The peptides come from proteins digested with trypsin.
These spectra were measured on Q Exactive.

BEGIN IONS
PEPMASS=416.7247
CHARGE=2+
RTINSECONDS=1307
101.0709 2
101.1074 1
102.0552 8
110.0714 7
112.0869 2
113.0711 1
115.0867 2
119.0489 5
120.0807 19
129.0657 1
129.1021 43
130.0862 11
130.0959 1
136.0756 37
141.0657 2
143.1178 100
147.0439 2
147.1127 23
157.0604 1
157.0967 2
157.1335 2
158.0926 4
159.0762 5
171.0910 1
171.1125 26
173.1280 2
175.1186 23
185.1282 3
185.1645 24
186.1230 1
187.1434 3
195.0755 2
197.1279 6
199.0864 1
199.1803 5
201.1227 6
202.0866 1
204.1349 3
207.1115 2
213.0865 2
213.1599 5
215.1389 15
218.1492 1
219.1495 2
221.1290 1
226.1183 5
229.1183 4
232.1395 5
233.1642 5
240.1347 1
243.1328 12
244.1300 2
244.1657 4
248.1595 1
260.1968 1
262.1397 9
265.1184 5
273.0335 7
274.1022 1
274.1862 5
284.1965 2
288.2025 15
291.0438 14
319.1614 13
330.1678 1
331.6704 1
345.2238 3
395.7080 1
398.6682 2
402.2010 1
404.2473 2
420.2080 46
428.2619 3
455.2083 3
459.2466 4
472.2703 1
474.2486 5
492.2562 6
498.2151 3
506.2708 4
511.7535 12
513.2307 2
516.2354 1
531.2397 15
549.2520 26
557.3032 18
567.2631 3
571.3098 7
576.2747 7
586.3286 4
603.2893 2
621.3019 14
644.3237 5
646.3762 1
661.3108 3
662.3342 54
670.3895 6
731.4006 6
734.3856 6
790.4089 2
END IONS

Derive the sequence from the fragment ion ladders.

A precursor at m/z 416.7247 with charge 2+ means a neutral mass of 831.435 Da.

The y ions, taken from the C-terminus, build up from water plus a proton (19.018):
y1 147.1127: +128.0949 = K
y2 262.1397: +115.0270 = D
y3 319.1614: +57.0217 = G
y4 420.2080: +101.0466 = T
y5 549.2520: +129.0440 = E
y6 662.3342: +113.0822 = L/I
Between the last y ion and the whole peptide (MH+): 170.11 = tentatively A + V, or G + L/I, order unknown

b ions in order from the N-terminus, measured from a proton (1.007):
b2 171.1125: +170.1052 = tentatively A + V, or G + L/I, order unknown
b3 284.1965: +113.0840 = L/I
b? 571.3098: +287.1133 = tentatively T + W, order unknown
MH+ minus water minus the last b ion: 243.12 = tentatively D + K, or R + S, order unknown

Combined: (170.1052 Da)LETGDK. These steps give only the mass of each gap. L stands for leucine or isoleucine, which have the same mass.

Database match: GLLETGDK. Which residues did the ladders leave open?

170.1052 = GL (calculated 170.106)
The whole peptide comes to 831.434 Da, against 831.435 measured.

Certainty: 0.99
Annotation:
mz,ion
143.1178,a2
662.3342,y6
420.2080,y4
129.1021,y1-H2O
549.2520,y5
171.1125,b2
147.1127,y1
215.1389,int. LE-CO
531.2397,y5-H2O
319.1614,y3
243.1328,int. LE
130.0862,y1-NH3
262.1397,y2
102.0552,immonium E
571.3098,b6
159.0762,int. TG
644.3237,y6-H2O
141.0657,int. TG-H2O
244.1300,y2-H2O
284.1965,b3
331.6704,y6(2+)
274.1022,int. TGD
101.1074,immonium K
402.2010,y4-H2O